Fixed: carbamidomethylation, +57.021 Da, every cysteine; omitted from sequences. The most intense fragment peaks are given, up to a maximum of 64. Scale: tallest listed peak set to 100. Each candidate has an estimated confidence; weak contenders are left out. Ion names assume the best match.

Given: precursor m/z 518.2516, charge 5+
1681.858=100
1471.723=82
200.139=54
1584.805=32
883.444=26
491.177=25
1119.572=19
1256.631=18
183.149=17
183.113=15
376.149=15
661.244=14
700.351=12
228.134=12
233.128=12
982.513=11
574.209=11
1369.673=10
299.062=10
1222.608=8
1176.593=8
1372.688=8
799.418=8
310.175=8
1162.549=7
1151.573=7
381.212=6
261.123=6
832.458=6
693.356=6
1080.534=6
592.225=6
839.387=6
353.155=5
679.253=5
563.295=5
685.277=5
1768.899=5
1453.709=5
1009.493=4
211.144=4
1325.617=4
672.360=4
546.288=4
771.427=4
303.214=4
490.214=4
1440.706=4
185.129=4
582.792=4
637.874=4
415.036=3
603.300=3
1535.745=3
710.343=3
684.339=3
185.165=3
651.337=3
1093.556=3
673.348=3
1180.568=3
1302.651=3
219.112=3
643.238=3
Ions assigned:
310.175  y2
381.212  y3
883.444  y7
982.513  y8
1119.572  y9
1256.631  y10
1471.723  y12
1584.805  y13
1681.858  y14
1768.899  y15
228.134  b2
684.339  y11-NH3 2+
1453.709  y12-H2O
200.139  a2
183.149  int. LP-CO
211.144  int. LP
219.112  int. FA
233.128  int. PY-CO
261.123  int. PY
353.155  int. SQH
376.149  int. PYD
490.214  int. SQHH
491.177  int. PYDD
563.295  int. PISQH
592.225  int. PYDDT
679.253  int. PYDDTS
700.351  int. PISQHH
Top hit: NLPYDDTSPISQHHVFFAHAYK, high
Modifications: none | Precursor mass error: -2.9 ppm | Bond coverage: 11 of 21 | Precursor neutral mass: 2586.222 Da | Stretches of unproven order: N1-L2, P3-T7, S11-Q12, F16-H19, Y21-K22

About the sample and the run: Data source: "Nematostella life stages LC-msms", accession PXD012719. The analysed material came from Nematostella vectensis. The proteins had been digested by trypsin. Measured on Q Exactive. Fragment m/z values are singly charged equivalents where a charge could be assigned, and as recorded otherwise.